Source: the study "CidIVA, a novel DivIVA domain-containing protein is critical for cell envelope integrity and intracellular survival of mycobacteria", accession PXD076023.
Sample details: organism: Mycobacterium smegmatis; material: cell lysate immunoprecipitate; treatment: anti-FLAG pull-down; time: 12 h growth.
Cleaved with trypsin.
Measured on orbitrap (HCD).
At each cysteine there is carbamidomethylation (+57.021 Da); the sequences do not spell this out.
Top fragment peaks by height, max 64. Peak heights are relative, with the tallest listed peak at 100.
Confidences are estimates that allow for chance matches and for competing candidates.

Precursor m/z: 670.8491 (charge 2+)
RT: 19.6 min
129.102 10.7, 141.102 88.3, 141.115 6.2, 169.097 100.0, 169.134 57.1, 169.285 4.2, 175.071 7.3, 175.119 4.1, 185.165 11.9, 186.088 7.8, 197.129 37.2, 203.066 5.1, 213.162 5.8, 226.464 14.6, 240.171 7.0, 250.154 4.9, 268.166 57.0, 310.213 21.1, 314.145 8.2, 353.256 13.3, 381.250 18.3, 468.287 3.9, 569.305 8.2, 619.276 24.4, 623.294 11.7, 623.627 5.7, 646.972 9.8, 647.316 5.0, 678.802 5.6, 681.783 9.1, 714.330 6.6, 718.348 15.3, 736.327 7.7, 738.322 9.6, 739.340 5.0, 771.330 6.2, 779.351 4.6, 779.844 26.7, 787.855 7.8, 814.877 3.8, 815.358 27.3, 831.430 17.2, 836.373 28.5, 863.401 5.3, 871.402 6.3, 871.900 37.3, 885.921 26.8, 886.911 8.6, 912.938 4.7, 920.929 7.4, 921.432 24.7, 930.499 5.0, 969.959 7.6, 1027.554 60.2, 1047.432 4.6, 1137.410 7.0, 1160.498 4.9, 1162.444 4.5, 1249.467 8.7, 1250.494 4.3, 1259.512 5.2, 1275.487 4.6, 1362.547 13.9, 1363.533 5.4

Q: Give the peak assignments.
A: y1 +R (175.119); y7 (619.276); y8 +V (718.348); y9 +L (831.430); y10 +V (930.499); y11 +P (1027.554); b2 +AN (186.088); b3 +Q (314.145); y12-H2O++ (569.305)

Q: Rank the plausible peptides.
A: {"ANQPVLVGSGAGDR": "99%"}

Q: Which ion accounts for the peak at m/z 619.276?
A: You are looking at y7 at m/z 619.276, which corresponds to the last 7 residues (GSGAGDR), charge 1+.

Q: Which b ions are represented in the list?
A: b2 and b3.